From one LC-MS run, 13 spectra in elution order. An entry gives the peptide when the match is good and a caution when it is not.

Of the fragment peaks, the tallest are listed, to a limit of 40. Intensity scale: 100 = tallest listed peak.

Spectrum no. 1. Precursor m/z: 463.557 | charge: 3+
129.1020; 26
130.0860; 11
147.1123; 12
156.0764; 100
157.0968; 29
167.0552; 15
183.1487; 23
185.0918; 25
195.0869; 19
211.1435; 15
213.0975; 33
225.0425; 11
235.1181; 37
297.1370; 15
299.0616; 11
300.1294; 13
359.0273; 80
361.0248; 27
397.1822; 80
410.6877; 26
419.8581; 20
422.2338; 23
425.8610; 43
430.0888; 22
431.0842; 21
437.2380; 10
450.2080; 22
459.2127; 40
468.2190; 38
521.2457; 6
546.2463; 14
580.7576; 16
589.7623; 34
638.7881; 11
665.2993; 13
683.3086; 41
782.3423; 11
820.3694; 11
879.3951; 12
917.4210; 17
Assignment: LPSSSPHSQAPSGH [0.99]
Mods: none
Labelled peaks: y1 (156.0764), internal PS-CO (157.0968), a2 (183.1487), internal PS (185.0918), y2-H2O (195.0869), b2 (211.1435), y2 (213.0975), internal PH (235.1181), y3 (300.1294), y4 (397.1822), y8²⁺ (410.6877), y13³⁺ (425.8610), y5-H2O (450.2080), y9²⁺ (459.2127), y5 (468.2190), internal PHSQA (521.2457), y11²⁺ (546.2463), y12-H2O²⁺ (580.7576), y12²⁺ (589.7623), y7-H2O (665.2993), y7 (683.3086), y8 (820.3694), y9 (917.4210)

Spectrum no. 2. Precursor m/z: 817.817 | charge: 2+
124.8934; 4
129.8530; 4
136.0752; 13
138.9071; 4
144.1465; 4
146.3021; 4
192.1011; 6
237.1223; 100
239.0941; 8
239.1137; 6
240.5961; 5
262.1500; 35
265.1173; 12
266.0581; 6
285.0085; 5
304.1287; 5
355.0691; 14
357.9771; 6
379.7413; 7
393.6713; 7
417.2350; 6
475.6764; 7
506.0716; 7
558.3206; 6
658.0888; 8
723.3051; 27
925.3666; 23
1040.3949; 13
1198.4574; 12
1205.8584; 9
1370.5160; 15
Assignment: TYGDGTDSDSQMN[Deamidated]SR [0.90]
Mods: deamidation on N13
Labelled peaks: Y immonium (136.0752), a2 (237.1223), y2 (262.1500), b2 (265.1173), b3-H2O (304.1287), y6 (723.3051), y8 (925.3666), y9 (1040.3949), y11 (1198.4574), y13 (1370.5160)

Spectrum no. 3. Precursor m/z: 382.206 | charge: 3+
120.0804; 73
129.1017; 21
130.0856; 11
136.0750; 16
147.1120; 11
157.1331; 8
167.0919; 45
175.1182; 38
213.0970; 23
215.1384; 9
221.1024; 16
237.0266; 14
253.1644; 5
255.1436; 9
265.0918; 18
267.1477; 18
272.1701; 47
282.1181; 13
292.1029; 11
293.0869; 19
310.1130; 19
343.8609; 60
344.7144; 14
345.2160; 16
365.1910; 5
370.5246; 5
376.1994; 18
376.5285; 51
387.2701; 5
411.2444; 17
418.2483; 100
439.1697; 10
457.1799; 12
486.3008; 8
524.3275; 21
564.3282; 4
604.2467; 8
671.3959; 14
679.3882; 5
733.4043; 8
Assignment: DH[Carbamidomethyl]FFIRPR [0.40]; [Carbamidomethyl]-DHFFIRPR [0.30]
Labelled peaks for the first candidate: F immonium (120.0804), y1 (175.1182), y2-NH3 (255.1436), y2 (272.1701), a2 (282.1181), b2-H2O (292.1029), b2 (310.1130), y7³⁺ (343.8609), y5²⁺ (344.7144), parent-H2O³⁺ (376.1994), parent-NH3³⁺ (376.5285), y3-NH3 (411.2444), y6²⁺ (418.2483), b3-H2O (439.1697), b3 (457.1799), y4-NH3 (524.3275), internal FFIR (564.3282), b4 (604.2467), y5-NH3 (671.3959)

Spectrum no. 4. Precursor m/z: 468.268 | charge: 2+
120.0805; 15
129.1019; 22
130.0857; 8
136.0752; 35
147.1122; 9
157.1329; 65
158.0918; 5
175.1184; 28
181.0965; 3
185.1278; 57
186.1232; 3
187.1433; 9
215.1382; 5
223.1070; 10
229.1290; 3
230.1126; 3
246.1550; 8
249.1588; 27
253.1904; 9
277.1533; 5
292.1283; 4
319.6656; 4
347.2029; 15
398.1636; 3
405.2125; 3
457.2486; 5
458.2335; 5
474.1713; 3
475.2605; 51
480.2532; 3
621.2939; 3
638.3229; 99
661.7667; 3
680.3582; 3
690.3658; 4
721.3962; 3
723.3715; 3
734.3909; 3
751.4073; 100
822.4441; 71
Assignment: IALYQTAR [0.99]
Mods: none
Labelled peaks: Y immonium (136.0752), a2 (157.1329), y1-NH3 (158.0918), y1 (175.1184), b2 (185.1278), y2-NH3 (229.1290), internal QT (230.1126), y2 (246.1550), internal LY-CO (249.1588), internal LY (277.1533), internal YQ (292.1283), y5²⁺ (319.6656), y3 (347.2029), internal LYQ (405.2125), y4-H2O (457.2486), y4-NH3 (458.2335), y4 (475.2605), y5-NH3 (621.2939), y5 (638.3229), y6 (751.4073), y7 (822.4441)

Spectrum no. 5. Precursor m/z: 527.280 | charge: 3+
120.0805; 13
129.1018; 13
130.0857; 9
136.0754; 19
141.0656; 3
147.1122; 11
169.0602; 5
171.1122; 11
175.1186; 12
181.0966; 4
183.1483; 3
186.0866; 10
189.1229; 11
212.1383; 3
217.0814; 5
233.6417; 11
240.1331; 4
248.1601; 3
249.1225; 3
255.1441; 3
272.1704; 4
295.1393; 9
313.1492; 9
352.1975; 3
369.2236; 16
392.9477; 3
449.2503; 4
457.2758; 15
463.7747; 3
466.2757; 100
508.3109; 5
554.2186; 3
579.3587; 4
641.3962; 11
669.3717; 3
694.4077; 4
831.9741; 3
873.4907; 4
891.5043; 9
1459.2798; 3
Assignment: ANAGSTSVPTNIPPPR picked at isotope +1 [0.90]
Mods: none
Labelled peaks: b2-NH3 (169.0602), y1 (175.1186), b2 (186.0866), y4²⁺ (233.6417), y2-NH3 (255.1441), y2 (272.1704), internal PTN-H2O (295.1393), internal PTN (313.1492), y3-NH3 (352.1975), y3 (369.2236), y4-NH3 (449.2503), y4 (466.2757), y5 (579.3587), y8-H2O (873.4907), y8 (891.5043)

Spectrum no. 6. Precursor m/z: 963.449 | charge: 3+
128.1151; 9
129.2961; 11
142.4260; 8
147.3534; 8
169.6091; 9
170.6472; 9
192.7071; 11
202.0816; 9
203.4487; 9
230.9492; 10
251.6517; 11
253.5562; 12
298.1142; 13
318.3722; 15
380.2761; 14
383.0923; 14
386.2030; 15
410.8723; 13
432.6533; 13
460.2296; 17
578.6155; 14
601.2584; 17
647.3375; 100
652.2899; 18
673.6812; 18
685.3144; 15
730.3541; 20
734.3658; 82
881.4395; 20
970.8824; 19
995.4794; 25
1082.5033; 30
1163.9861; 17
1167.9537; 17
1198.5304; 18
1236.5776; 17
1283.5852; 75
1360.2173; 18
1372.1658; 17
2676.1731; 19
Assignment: STPTTNTTDGTVNNSISNSNFSPNTSTK picked at isotope +1 [0.60]
Labelled peaks: internal NS (202.0816), y6 (647.3375), b7-H2O (685.3144), y7 (734.3658), y8 (881.4395), y9 (995.4794), y10 (1082.5033), y12 (1283.5852)

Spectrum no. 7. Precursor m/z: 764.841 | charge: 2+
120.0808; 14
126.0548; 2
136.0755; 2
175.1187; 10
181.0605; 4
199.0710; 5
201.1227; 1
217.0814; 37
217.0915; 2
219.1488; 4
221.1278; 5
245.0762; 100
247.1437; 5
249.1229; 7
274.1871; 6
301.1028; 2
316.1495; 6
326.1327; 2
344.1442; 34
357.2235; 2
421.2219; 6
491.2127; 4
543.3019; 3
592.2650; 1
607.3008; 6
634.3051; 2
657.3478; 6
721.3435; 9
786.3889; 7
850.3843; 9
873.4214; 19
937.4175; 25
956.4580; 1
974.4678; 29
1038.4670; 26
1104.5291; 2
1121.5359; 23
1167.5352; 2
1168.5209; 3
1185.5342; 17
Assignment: DEVFTSENWM[Oxidation]VR [0.99]
Mods: oxidation on M10
Labelled peaks: F immonium (120.0808), y1 (175.1187), a2 (217.0814), internal VF-CO (219.1488), internal FT-CO (221.1278), b2 (245.0762), internal VF (247.1437), internal FT (249.1229), y2 (274.1871), a3 (316.1495), b3-H2O (326.1327), b3 (344.1442), y3-CH4SO (357.2235), y3 (421.2219), b4 (491.2127), y4-CH4SO (543.3019), b5 (592.2650), y4 (607.3008), y5-CH4SO (657.3478), y5 (721.3435), y6-CH4SO (786.3889), y6 (850.3843), y7-CH4SO (873.4214), y7 (937.4175), y8-CH4SO (974.4678), y8 (1038.4670), y9-CH4SO (1121.5359), y9 (1185.5342)

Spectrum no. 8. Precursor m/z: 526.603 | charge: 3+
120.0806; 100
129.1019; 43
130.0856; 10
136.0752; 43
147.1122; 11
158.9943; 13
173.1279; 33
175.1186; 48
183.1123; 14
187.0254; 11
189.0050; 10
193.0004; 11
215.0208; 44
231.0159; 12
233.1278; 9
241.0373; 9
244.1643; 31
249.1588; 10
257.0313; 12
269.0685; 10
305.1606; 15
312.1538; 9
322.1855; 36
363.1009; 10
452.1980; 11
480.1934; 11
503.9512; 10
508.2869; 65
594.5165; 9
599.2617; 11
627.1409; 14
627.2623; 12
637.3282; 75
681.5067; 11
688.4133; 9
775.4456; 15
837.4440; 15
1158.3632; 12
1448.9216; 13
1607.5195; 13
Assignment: NNNHFLSIESVFR picked at isotope +1 [0.99]
Mods: none
Labelled peaks: F immonium (120.0806), y1 (175.1186), y2-NH3 (305.1606), y2 (322.1855), a4 (452.1980), b4 (480.1934), y4 (508.2869), b5 (627.2623), y5 (637.3282), y7 (837.4440)

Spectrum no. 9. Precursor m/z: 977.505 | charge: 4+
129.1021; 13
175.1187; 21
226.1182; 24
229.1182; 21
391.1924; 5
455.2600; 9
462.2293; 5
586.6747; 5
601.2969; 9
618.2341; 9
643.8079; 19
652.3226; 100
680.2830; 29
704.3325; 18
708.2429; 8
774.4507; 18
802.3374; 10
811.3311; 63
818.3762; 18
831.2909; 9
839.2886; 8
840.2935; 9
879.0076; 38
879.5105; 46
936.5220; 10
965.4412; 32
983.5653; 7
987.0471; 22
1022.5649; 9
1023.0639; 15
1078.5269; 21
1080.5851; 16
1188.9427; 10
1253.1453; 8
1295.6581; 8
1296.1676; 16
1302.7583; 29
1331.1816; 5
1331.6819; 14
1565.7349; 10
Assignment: IDLPSVSSTSTGVASSEQDATDPASAKPVFGKPAFGAIAK picked at isotope +2 [0.60]
Labelled peaks: y1-H2O (129.1021), b2 (229.1182), internal PASAK (455.2600), y8 (774.4507), y18²⁺ (879.0076), y18²⁺ iso1 (879.5105), y19²⁺ (936.5220), y20²⁺ (987.0471), y21²⁺ (1022.5649), y21²⁺ iso1 (1023.0639), y26²⁺ (1295.6581), y26²⁺ iso1 (1296.1676), y13 (1302.7583), y27²⁺ (1331.1816), y27²⁺ iso1 (1331.6819)

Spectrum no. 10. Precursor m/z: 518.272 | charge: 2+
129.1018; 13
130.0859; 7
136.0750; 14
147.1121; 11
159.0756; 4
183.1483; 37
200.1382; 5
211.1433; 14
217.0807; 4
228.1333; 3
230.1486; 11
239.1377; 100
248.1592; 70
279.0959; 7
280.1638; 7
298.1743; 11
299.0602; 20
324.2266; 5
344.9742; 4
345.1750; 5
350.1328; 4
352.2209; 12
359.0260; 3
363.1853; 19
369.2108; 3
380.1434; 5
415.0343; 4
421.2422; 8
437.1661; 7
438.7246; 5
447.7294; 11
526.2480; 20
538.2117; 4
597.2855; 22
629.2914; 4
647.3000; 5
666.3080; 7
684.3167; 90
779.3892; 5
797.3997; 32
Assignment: [Formyl]-LPLSAYDTK [0.85]
Mods: formylation on the N-terminus
Labelled peaks: y1-H2O (129.1018), y1-NH3 (130.0859), Y immonium (136.0750), y1 (147.1121), internal SA (159.0756), a2 (211.1433), internal DT (217.0807), y2-H2O (230.1486), b2 (239.1377), y2 (248.1592), internal YD (279.0959), internal PLS-H2O (280.1638), internal PLS (298.1743), a3 (324.2266), y3-H2O (345.1750), internal AYD (350.1328), b3 (352.2209), y3 (363.1853), internal PLSA (369.2108), internal YDT (380.1434), b4-H2O (421.2422), internal SAYD (437.1661), y8-H2O²⁺ (438.7246), y8²⁺ (447.7294), y4 (526.2480), y5 (597.2855), internal PLSAYD (647.3000), y6-H2O (666.3080), y6 (684.3167), y7-H2O (779.3892), y7 (797.3997)

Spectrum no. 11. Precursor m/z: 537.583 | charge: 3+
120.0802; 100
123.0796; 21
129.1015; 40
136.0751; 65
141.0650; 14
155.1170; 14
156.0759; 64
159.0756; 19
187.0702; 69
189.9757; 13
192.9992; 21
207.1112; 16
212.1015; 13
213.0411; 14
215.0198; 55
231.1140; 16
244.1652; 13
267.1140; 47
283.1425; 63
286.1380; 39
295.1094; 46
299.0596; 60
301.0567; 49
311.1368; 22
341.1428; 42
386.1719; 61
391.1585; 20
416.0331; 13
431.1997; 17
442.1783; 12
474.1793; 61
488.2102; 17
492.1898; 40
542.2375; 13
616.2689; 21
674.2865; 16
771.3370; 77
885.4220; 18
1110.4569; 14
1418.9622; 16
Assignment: GEVMYFLPNEFQH [0.99]
Mods: none
Labelled peaks: F immonium (120.0802), Y immonium (136.0751), y1 (156.0759), a2 (159.0756), b2 (187.0702), internal PN (212.1015), internal VM (231.1140), internal MY-CO (267.1140), internal YF-CO (283.1425), b3 (286.1380), internal MY (295.1094), internal YF (311.1368), internal PNE (341.1428), y6²⁺ (386.1719), internal NEF (391.1585), y3 (431.1997), internal MYF (442.1783), internal PNEF (488.2102), y4-H2O (542.2375), internal PNEFQ (616.2689), y5 (674.2865), y6 (771.3370)

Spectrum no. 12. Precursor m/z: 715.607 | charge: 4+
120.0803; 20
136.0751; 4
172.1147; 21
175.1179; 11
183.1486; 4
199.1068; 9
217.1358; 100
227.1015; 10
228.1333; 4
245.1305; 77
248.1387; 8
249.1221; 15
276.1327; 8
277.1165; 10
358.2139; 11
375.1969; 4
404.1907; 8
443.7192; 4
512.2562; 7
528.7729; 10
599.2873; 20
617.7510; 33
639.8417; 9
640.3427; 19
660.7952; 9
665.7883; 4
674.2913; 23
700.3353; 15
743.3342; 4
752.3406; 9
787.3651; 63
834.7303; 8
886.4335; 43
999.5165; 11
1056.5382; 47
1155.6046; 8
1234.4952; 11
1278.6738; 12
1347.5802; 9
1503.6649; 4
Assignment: MLLPEGATDHYFTDLVGLVSTSHAER [0.90]
Mods: none
Labelled peaks: F immonium (120.0803), Y immonium (136.0751), y1 (175.1179), internal PE-CO (199.1068), a2 (217.1358), internal PE (227.1015), b2 (245.1305), internal FT (249.1221), b3 (358.2139), y3 (375.1969), y8²⁺ (443.7192), y4 (512.2562), y10²⁺ (528.7729), y5 (599.2873), y6 (700.3353), y7 (787.3651), y23³⁺ (834.7303), y8 (886.4335), y9 (999.5165), y10 (1056.5382), y11 (1155.6046)

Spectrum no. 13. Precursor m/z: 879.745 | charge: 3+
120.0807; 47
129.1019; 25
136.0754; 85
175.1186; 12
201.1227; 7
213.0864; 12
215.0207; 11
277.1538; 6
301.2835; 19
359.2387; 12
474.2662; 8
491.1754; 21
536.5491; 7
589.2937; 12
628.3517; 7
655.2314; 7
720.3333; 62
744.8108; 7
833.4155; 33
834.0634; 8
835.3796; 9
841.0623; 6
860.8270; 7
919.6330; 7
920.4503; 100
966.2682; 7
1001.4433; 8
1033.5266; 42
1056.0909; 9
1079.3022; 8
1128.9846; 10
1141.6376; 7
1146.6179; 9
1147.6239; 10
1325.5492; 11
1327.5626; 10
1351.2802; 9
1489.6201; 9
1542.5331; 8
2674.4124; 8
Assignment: SLKFDEDPDYDYLISLMDDALR picked at isotope +3 [0.90]
Mods: none
Labelled peaks: F immonium (120.0807), Y immonium (136.0754), y1 (175.1186), b2 (201.1227), internal DP (213.0864), internal YL (277.1538), y3 (359.2387), y4 (474.2662), internal DPDY (491.1754), y5 (589.2937), y6 (720.3333), b12²⁺ (744.8108), y7 (833.4155), b7 (835.3796), y8 (920.4503), y9 (1033.5266), y10 (1146.6179), y10 iso1 (1147.6239), b11 (1325.5492)

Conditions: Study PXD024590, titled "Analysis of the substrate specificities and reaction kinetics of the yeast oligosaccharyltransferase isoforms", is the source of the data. The sample analysed here came from Saccharomyces cerevisiae. The study compares the two isoforms of the yeast oligosaccharyltransferase complex, containing either Ost3p or Ost6p, purified from engineered strains that express only one isoform. Mass spectrometry of the purified complexes measured glycosylation site occupancy (after EndoH treatment) and site-specific glycan profiles on the complex glycoproteins Stt3p, Wbp1p and Ost1p. Kinetic assays with synthetic peptides and lipid-linked oligosaccharides were done separately by UPLC. The sample: strain: BY4742 derivative; material: purified oligosaccharyltransferase complex; genotype: OST3 complex only (ost6 deletion, OST3 overexpression, OST4-1D4 tag); extract: tryptic peptides, EndoH deglycosylated. Enzymatic digestion was performed using trypsin. Spectra were acquired by HCD fragmentation; the instrument was Q Exactive.